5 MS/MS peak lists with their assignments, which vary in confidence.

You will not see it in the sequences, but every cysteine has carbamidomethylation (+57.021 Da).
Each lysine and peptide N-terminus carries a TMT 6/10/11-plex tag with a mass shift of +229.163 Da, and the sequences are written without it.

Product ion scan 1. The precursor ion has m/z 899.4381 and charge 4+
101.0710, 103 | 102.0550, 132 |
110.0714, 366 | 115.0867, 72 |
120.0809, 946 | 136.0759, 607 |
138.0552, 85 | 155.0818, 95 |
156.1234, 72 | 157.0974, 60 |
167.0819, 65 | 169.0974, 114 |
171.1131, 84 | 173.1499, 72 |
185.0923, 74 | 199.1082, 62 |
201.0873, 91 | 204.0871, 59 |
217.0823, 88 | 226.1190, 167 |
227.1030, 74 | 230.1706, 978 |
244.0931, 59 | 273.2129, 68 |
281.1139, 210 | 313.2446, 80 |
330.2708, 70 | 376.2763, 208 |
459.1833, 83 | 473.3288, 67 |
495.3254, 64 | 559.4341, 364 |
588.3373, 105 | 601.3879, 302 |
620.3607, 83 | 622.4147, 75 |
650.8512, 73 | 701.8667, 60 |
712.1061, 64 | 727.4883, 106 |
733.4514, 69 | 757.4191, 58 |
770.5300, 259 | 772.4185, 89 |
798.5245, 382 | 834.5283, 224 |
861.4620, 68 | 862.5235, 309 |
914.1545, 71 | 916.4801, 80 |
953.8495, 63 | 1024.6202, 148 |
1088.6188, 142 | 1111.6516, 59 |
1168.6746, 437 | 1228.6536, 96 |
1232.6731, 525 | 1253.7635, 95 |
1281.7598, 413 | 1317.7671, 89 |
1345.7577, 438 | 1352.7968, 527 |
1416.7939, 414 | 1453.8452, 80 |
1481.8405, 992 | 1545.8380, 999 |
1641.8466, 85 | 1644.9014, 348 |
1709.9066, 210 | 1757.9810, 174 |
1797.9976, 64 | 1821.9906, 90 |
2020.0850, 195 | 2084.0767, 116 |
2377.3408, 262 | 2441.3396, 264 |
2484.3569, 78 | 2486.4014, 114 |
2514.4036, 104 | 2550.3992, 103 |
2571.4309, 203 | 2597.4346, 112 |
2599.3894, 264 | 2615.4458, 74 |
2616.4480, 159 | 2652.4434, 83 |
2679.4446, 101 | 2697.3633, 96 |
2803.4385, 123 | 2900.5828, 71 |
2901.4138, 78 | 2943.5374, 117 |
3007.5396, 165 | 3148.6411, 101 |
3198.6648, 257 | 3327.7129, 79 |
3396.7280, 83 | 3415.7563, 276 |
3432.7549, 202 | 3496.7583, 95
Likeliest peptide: KM[Oxidation]GAPESGLAEYLFDKHTLGDS[Phospho]DNES
Confidence in the match: 75%
Also possible: KM[Oxidation]GAPESGLAEYLFDKHT[Phospho]LGDSDNES - 10%
The peaks do not settle the modification site.
Explained peaks (best match): b(11) (1545.8380), b(11)-CH4SO (1481.8405), cleaved tag (230.1706), F immonium (120.0809), Y immonium (136.0759), b(10)-CH4SO (1352.7968), b(8) (1232.6731), b(9) (1345.7577), b(8)-CH4SO (1168.6746), b(10) (1416.7939), b(9)-CH4SO (1281.7598), b(4)-CH4SO (798.5245), H immonium (110.0714), a(1) (559.4341), b(12)-CH4SO (1644.9014), b(4) (862.5235), b(16) (2441.3396), b(16)-CH4SO (2377.3408), a(4) (834.5283), b(15)-CH4SO (2020.0850), b(13)-CH4SO (1757.9810), int(GAP) (226.1190), b(18)-CH4SO+i (2616.4480), b(6)-CH4SO (1024.6202), b(6) (1088.6188), E immonium (102.0550), b(15) (2084.0767), b(3)-CH4SO (727.4883), b(17)-CH4SO (2514.4036), b(18) (2679.4446), b(23)-H3PO4 (3148.6411), b(13) (1821.9906), a(9) (1317.7671), y(2)-H2O (217.0823), int(FDK) (620.3607), b(18)-CH4SO (2615.4458), b(21)-CH4SO (2900.5828), b(7)-CH4SO (1111.6516), int(FDKH) (757.4191)

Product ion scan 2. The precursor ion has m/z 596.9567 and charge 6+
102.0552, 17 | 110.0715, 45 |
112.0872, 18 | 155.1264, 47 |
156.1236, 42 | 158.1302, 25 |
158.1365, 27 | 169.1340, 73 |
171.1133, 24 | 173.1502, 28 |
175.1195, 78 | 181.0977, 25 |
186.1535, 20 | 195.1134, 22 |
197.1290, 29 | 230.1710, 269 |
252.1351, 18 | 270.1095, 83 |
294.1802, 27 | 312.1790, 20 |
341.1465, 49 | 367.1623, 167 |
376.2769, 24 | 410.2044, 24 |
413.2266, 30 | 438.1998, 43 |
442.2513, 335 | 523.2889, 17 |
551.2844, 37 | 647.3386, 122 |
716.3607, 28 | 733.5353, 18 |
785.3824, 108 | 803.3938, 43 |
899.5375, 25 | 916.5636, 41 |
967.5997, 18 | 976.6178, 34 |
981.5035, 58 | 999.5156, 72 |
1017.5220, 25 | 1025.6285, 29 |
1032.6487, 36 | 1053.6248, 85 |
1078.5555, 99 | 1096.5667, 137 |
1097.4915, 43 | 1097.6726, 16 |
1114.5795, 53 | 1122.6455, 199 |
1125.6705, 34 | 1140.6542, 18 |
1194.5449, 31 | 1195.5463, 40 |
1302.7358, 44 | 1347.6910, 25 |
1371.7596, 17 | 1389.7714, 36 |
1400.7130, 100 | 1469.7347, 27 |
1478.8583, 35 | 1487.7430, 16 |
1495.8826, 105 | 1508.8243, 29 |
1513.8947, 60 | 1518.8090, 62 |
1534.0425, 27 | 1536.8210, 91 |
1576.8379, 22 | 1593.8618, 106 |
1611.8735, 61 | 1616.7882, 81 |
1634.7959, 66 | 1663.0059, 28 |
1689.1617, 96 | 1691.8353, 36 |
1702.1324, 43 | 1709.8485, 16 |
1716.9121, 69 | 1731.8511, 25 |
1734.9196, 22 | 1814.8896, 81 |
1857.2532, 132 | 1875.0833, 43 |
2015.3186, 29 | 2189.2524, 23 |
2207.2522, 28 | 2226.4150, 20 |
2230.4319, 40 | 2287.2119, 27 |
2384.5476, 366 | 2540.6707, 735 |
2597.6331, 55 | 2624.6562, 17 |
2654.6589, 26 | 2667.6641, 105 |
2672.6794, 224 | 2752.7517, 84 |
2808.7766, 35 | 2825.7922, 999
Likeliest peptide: NSQKHS[Phospho]PTSEPTPPGDALPPVSS[Phospho]PHTHR
Confidence in the match: 70%
Also possible: NSQKHSPT[Phospho]SEPTPPGDALPPVSS[Phospho]PHTHR - 15%; NSQKHSPTS[Phospho]EPTPPGDALPPVSS[Phospho]PHTHR - 5%
The peaks do not settle the modification site.
Explained peaks (best match): cleaved tag (230.1710), b(6)-H3PO4 (1122.6455), y(10)-H3PO4 (1096.5667), y(5) (647.3386), b(8)-H2O (1400.7130), b(10)-H3PO4 (1536.8210), b(5) (1053.6248), b(10)-H2O (1616.7882), b(12)-H2O (1814.8896), y(1) (175.1195), y(9)-H3PO4 (999.5156), b(10) (1634.7959), H immonium (110.0715), y(7)-H3PO4 (803.3938), y(9) (1097.4915), b(4) (916.5636), y(10)+i (1195.5463), y(10) (1194.5449), y(3) (413.2266), a(5) (1025.6285), y(6)-H3PO4 (716.3607), b(4)-NH3 (899.5375), b(11) (1731.8511), b(12)-H3PO4 (1734.9196), y(2) (312.1790), R-NH3 immonium (112.0872), E immonium (102.0552), b(9)-H2O (1487.7430)

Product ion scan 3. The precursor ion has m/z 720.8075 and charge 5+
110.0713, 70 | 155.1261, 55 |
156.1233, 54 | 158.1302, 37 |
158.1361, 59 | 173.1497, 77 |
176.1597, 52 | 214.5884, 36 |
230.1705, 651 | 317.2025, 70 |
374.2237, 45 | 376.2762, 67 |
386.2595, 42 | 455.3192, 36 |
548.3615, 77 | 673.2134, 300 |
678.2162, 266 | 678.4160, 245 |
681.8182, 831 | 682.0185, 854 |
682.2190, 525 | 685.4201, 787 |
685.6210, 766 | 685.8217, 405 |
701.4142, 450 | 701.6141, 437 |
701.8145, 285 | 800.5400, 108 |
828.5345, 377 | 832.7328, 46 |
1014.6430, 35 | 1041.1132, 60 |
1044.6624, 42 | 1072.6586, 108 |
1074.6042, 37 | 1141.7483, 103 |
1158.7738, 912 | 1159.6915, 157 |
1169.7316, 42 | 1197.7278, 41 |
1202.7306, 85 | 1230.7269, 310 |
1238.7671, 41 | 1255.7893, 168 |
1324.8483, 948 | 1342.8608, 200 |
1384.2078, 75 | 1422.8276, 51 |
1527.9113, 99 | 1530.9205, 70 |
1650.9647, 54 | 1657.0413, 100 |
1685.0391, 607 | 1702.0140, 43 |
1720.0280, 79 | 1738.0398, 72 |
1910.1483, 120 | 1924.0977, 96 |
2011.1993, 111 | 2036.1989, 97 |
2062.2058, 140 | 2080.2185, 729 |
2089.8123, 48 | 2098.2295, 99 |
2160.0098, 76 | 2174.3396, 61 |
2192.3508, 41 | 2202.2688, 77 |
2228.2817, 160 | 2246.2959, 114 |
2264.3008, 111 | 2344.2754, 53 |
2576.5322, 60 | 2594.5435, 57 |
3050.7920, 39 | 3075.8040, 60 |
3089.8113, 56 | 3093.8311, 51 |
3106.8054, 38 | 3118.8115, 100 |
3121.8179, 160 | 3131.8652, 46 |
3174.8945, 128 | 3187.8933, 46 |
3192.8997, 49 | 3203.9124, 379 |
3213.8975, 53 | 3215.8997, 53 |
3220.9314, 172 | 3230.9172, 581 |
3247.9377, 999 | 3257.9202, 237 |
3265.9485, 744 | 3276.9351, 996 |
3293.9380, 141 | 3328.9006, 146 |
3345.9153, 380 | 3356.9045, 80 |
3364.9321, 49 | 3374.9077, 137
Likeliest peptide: SGPKPFSAPKPQTS[Phospho]PS[Phospho]PKRATK
Confidence in the match: 98%
Explained peaks: y(8)-H3PO4 (1324.8483), y(6) (1158.7738), b(14)-H3PO4 (2080.2185), cleaved tag (230.1705), b(10) (1685.0391), b(4) (828.5345), b(8) (1230.7269), b(7) (1159.6915), b(12) (1910.1483), b(13) (2011.1993), b(6) (1072.6586), a(4) (800.5400), y(6)-NH3 (1141.7483), a(10) (1657.0413), a(8) (1202.7306), y(3) (548.3615), b(1) (317.2025), y(1) (376.2762), b(16)-H3PO4 (2344.2754), y(8) (1422.8276), b(2) (374.2237), a(6) (1044.6624)

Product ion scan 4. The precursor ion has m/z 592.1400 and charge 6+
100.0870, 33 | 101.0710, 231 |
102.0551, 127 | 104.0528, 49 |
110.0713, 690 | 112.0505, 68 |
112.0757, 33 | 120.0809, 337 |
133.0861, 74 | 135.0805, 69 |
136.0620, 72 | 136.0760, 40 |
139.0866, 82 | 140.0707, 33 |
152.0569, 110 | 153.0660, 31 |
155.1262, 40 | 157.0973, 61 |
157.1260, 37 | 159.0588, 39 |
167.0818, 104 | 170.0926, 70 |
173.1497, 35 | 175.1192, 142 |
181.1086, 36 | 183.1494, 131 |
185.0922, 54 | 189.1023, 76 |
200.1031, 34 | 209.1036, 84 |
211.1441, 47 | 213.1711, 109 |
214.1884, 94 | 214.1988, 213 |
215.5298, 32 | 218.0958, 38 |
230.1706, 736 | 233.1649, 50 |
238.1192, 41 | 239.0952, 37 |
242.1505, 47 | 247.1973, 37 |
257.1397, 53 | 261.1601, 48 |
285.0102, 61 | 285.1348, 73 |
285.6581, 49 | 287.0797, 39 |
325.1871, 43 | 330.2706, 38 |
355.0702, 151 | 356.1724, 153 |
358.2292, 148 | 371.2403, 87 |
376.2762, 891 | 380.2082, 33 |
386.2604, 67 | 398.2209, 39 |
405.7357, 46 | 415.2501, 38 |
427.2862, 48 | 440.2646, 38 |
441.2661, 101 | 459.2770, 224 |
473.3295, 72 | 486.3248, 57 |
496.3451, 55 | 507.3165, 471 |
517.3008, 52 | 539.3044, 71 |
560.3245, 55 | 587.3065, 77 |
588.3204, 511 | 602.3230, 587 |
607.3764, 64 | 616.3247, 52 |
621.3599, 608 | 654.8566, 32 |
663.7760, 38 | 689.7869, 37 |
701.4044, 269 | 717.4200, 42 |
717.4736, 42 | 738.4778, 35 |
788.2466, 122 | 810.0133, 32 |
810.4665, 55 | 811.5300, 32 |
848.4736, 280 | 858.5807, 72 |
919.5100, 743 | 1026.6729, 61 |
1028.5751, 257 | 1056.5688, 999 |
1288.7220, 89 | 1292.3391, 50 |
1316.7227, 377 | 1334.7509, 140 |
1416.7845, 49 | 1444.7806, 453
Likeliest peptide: QTELFAHFIQPSAQKS[Phospho]PTS[Phospho]PLNMK
Confidence in the match: 45%
Also possible: QTELFAHFIQPSAQKSPT[Phospho]S[Phospho]PLNMK - 20%; QTELFAHFIQPS[Phospho]AQKSPTS[Phospho]PLNMK - 15%; QTELFAHFIQPSAQKS[Phospho]PT[Phospho]SPLNMK - 5%
The peaks do not settle the modification site.
Explained peaks (best match): b(7) (1056.5688), y(1) (376.2762), b(6) (919.5100), cleaved tag (230.1706), H immonium (110.0713), y(3) (621.3599), b(8)²⁺ (602.3230), b(3) (588.3204), y(2) (507.3165), b(10) (1444.7806), b(9) (1316.7227), F immonium (120.0809), b(5) (848.4736), b(4) (701.4044), a(7) (1028.5751), Q immonium (101.0710), b(2) (459.2770), int(FAH) (356.1724), b(1) (358.2292), int(PL-CO) (183.1494), E immonium (102.0551), int(PS-H2O) (167.0818), b(2)-H2O (441.2661), a(9) (1288.7220), int(AH) (209.1036), int(HF) (285.1348), int(PS-CO) (157.0973), int(QK) (486.3248), a(3) (560.3245), int(PS) (185.0922), int(HF-CO) (257.1397), int(LF-CO) (233.1649), a(10) (1416.7845), M immonium (104.0528), int(LF) (261.1601), int(PL) (211.1441), int(IQ) (242.1505), int(PLN) (325.1871), y(4)-NH3 (717.4200), int(HFI) (398.2209), int(AH-CO) (181.1086), int(AQ) (200.1031)

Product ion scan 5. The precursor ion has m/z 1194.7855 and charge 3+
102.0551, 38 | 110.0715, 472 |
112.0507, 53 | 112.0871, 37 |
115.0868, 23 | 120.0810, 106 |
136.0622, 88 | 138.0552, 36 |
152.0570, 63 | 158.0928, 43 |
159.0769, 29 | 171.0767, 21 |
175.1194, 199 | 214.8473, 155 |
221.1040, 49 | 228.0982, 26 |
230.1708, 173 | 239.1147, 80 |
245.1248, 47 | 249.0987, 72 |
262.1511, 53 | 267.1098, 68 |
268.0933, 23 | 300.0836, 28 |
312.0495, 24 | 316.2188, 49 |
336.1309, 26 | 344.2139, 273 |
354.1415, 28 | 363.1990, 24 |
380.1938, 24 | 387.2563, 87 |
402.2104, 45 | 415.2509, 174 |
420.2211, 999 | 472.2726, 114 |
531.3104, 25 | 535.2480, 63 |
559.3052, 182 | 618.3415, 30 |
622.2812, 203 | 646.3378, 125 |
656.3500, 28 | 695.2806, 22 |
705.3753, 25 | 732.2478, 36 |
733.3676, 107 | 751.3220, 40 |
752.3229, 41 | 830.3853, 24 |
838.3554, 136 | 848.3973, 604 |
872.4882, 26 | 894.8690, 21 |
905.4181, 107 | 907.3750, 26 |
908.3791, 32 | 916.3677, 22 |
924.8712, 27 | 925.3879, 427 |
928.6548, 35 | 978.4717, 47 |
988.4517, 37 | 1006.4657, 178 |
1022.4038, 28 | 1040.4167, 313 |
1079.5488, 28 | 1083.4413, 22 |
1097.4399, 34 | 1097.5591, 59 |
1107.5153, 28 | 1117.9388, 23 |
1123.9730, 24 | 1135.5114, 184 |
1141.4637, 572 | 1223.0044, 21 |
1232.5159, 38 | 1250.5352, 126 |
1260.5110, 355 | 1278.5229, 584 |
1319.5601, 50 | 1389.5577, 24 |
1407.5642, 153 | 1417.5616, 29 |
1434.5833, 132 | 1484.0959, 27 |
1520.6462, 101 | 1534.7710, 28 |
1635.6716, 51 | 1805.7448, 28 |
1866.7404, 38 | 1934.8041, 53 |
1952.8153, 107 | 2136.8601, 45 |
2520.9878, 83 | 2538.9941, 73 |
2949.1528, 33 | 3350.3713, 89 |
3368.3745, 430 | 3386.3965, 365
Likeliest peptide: NAGSSSDGTEDS[Phospho]DFS[Phospho]TDLEHTDSSESDGTSR
Confidence in the match: 55%
Also possible: NAGSSSDGTEDS[Phospho]DFST[Phospho]DLEHTDSSESDGTSR - 45%
The peaks do not settle the modification site.
Explained peaks (best match): y(4) (420.2211), b(7) (848.3973), y(12) (1278.5229), y(11) (1141.4637), H immonium (110.0715), y(9) (925.3879), y(12)-H2O (1260.5110), y(10) (1040.4167), b(1) (344.2139), y(6) (622.2812), y(1) (175.1194), b(10) (1135.5114), b(4) (559.3052), b(9) (1006.4657), b(2) (415.2509), cleaved tag (230.1708), y(13) (1407.5642), y(8) (838.3554), b(13)-H3PO4 (1434.5833), b(11) (1250.5352), b(5) (646.3378), b(3) (472.2726), y(18)-H3PO4 (1952.8153), b(6) (733.3676), b(8) (905.4181), F immonium (120.0810), y(14) (1520.6462), a(2) (387.2563), int(HT) (239.1147), int(EH-H2O) (249.0987), int(EH) (267.1098), y(5) (535.2480), y(2) (262.1511), y(15) (1635.6716), b(12)-H3PO4 (1319.5601), a(1) (316.2188), int(HT-H2O) (221.1040), a(9) (978.4717), y(2)-NH3 (245.1248), y(4)-H2O (402.2104), y(1)-NH3 (158.0928), y(7) (751.3220), E immonium (102.0551), b(11)-H2O (1232.5159), b(9)-H2O (988.4517), R-NH3 immonium (112.0871), a(5) (618.3415), int(GT) (159.0769), y(10)-H2O (1022.4038), int(HTD) (354.1415), y(17)-H3PO4 (1805.7448), a(10) (1107.5153), y(9)-H2O (907.3750), int(HTD-H2O) (336.1309), a(4) (531.3104), a(6) (705.3753), y(13)-H2O (1389.5577), y(3) (363.1990), int(LEH) (380.1938), b(7)-H2O (830.3853), y(13)-H2O²⁺ (695.2806)

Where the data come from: The sample originates from Homo sapiens. Digestion protease: trypsin. Tandem mass spectra were obtained on Q Exactive HF-X. Charge deconvolution was applied to those fragments whose charge was readable.